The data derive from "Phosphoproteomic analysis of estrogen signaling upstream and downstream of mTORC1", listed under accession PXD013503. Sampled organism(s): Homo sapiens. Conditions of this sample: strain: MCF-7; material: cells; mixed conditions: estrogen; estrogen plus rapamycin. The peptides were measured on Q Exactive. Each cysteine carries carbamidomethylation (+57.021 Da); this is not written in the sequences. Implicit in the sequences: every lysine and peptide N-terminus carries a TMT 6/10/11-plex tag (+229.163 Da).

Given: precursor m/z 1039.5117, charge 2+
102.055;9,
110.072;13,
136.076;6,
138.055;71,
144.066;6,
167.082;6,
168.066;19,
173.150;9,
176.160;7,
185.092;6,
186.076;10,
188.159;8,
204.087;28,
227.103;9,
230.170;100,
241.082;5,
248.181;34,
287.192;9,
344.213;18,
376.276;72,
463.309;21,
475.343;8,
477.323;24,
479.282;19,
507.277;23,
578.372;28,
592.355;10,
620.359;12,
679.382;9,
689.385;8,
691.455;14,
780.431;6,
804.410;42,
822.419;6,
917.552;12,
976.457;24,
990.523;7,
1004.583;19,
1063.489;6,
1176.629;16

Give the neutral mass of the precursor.
Subtract 1.00728 from the m/z and multiply the result by 2: 2077.009 Da.

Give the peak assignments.
| m/z | ion |
|---|---|
| 102.055 | E immonium |
| 136.076 | Y immonium |
| 167.082 | SP-H2O internal |
| 185.092 | SP internal |
| 227.103 | PE internal |
| 230.170 | whole tag |
| 287.192 | b1 |
| 344.213 | b2 |
| 376.276 | y1 |
| 477.323 | y2 |
| 479.282 | a3 |
| 507.277 | b3 |
| 578.372 | y3 |
| 620.359 | b4 |
| 689.385 | b5-H3PO4 |
| 691.455 | y4 |
| 804.410 | b6-H3PO4 |
| 917.552 | y6 |
| 976.457 | b8-H3PO4 |
| 990.523 | prec-H3PO4^2 |
| 1004.583 | y7 |
| 1063.489 | b9-H3PO4 |
| 1176.629 | y9 |

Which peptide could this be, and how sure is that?
GGYLS(ph)DGDSPELTTK
Assignment confidence: 99%

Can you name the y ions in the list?
y1, y2, y3, y4, y6, y7 and y9.